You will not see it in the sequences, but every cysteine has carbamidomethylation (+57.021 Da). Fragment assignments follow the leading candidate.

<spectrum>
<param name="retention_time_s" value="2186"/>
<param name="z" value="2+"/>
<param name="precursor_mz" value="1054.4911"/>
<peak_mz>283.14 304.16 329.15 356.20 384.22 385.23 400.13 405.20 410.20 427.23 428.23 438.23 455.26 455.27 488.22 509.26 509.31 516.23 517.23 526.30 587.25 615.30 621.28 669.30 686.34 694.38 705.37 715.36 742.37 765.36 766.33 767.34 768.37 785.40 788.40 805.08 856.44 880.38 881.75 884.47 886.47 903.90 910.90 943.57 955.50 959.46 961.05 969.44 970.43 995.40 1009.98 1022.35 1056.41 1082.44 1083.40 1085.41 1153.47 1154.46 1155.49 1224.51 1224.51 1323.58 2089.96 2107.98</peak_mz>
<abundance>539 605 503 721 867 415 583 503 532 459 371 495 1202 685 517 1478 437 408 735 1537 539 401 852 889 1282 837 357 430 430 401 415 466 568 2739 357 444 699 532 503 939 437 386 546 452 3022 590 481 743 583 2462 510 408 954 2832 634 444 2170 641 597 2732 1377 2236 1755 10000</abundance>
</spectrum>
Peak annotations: y2 304.16, y6 766.33, y8 880.38, y9 995.40, y10 1082.44, y11 1153.47, y12 1224.51, y13 1323.58, y19++ 969.44, b4 384.22, b5 455.26, b6 526.30, b7 686.34, b8 785.40, b9 884.47, b10 955.50, y18-H2O++ 910.90, y20-H2O++ 1009.98, b5-NH3 438.23, b6-NH3 509.26, b7-NH3 669.30, b8-NH3 768.37, parent 2107.98, internal-VNAA 356.20
Matches:
  AVVNAACVVAASDGGFDAEER (prob. 99%)
Explained intensity: 62%
Bonds covered: 13 of 20
Protein match: Tellurium resistance protein terB (CCNA_03795, A0A0H3CCK0)
Measured neutral mass: 2106.968 Da

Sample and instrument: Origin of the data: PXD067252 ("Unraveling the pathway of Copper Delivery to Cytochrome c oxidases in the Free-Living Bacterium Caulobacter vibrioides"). Species: Caulobacter vibrioides NA1000. Sample conditions: strain: NA1000; material: whole cells. Proteins were subjected to digestion with trypsin. MS/MS acquired on timsTOF Pro.